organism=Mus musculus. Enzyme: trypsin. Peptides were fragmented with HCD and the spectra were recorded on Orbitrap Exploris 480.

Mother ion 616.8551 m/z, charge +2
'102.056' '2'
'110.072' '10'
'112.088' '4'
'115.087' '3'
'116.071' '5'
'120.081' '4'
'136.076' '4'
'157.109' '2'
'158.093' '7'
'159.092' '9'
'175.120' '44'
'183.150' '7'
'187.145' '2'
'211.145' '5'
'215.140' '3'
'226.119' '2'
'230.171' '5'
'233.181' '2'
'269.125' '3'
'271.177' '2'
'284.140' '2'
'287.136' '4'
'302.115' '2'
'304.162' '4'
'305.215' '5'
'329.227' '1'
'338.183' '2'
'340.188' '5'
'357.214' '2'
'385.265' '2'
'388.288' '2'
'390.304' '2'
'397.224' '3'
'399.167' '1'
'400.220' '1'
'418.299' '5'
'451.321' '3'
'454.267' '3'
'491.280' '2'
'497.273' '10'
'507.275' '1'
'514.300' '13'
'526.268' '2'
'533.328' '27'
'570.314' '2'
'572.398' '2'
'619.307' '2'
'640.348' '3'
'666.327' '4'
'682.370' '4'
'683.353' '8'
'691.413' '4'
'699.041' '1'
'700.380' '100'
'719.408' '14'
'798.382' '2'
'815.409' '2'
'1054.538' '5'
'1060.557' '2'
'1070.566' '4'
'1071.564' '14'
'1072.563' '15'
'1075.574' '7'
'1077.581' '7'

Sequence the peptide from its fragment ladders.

The precursor appears at m/z 616.8551 with charge 2+; its neutral mass is 1231.696 Da.

Reading from the C-terminal end, the y series starts at water plus a proton (19.018):
y1 175.120: +156.102 = R
y2 304.162: +129.042 = E
y4 514.300: +210.138 = a gap consistent with L/I + P
y5 700.380: +186.080 = W
y6 815.409: +115.029 = D
Delta mass, final y ion to intact peptide (MH+): 417.29 = L/I with the terminal +304.21

b series read N-terminus first; origin at a proton (1.007):
b1 418.299: +417.292 = L/I with the terminal +304.21
b2 533.328: +115.029 = D
b3 719.408: +186.080 = W

So far the sequence reads (tmtpro)-LDW(210.138 Da)ER, with masses in place of the unread parts. Each L may be isoleucine.

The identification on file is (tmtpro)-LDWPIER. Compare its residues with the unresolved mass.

210.138 = PI (calculated 210.137)
The peptide's calculated mass is 1231.689 Da.

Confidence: 98%
Interpreted peaks:
* 700.38 = y5
* 175.12 = y1
* 533.33 = b2
* 719.41 = b3
* 514.30 = y4
* 497.27 = y4-NH3
* 159.09 = Imm-W
* 683.35 = y5-NH3
* 183.15 = internal PI-CO
* 158.09 = y1-NH3
* 305.22 = intact tag
* 340.19 = internal PIE
* 418.30 = b1
* 211.15 = internal PI
* 112.09 = Imm-R-NH3
* 304.16 = y2
* 691.41 = a3
* 287.14 = y2-NH3
* 682.37 = y5-H2O
* 397.22 = internal WPI
* 390.30 = a1
* 102.06 = Imm-E
* 302.12 = internal DW
* 815.41 = y6
* 284.14 = internal WP
* 798.38 = y6-NH3
* 157.11 = y1-H2O
* 526.27 = internal WPIE
* 399.17 = internal DWP
* 400.22 = y3-NH3